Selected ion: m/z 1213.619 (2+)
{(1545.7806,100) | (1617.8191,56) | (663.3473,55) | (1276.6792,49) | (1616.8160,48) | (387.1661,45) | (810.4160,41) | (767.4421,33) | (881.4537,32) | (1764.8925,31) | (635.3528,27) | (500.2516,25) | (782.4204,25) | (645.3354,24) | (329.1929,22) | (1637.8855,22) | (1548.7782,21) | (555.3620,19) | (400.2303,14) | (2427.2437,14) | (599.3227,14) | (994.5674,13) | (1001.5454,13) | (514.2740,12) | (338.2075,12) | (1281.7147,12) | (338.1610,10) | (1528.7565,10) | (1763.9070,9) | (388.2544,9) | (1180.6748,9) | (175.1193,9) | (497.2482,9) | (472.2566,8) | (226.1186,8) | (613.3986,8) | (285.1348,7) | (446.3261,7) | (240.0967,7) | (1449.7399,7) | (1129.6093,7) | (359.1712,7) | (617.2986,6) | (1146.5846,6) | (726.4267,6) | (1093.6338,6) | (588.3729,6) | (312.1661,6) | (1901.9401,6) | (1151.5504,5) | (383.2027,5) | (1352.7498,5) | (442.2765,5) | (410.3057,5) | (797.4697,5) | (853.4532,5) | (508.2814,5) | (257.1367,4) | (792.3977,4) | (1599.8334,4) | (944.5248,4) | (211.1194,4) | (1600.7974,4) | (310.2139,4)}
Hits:
1) (-17.03)-QLISTHFAPGDFQGFALVNPQR (prob. 0.99)
Mods: cyclisation to pyroglutamate on the N-terminus | Elemental formula: C112H164N30O31 | Monoisotopic mass: 2425.2179 Da | Explained intensity: 58% | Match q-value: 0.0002 | Order not fixed by the main ion series: Q1-I3, S4-H6, P9-D11, L17-V18, P20-Q21
Ion assignments:
175.1193: y1+
226.1186: int PQ
285.1348: int HF
310.2139: a3+
338.2075: b3+
383.2027: y3-NH3+
400.2303: y3+
497.2482: y4-NH3+
508.2814: b5-H2O+
514.2740: y4+
635.3528: a6+
645.3354: b6-H2O+
663.3473: b6+
726.4267: y6+
782.4204: a7+
792.3977: b7-H2O+
797.4697: y7+
810.4160: b7+
853.4532: a8+
881.4537: b8+
944.5248: y8+
1001.5454: y9+
1129.6093: y10+
1276.6792: y11+
1528.7565: y14-NH3+
1545.7806: y14+
1616.8160: y15+
1617.8191: y15+ isotope

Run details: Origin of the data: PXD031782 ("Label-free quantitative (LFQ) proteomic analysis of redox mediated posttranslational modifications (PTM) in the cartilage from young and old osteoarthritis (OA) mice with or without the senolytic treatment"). Sample origin: Mus musculus. Cartilage digested with hyaluronidase and collagenase, sequential 1 M NaCl then guanidine HCl extraction, SDS-PAGE and trypsin digestion; label-free LC-MS/MS on Q Exactive HF with open search for oxidative PTMs. The sample: strain: C57BL/6; material: knee joint cartilage; health: osteoarthritis (anterior cruciate ligament transection). enzyme=trypsin. The experiment used Q Exactive HF as its mass spectrometer.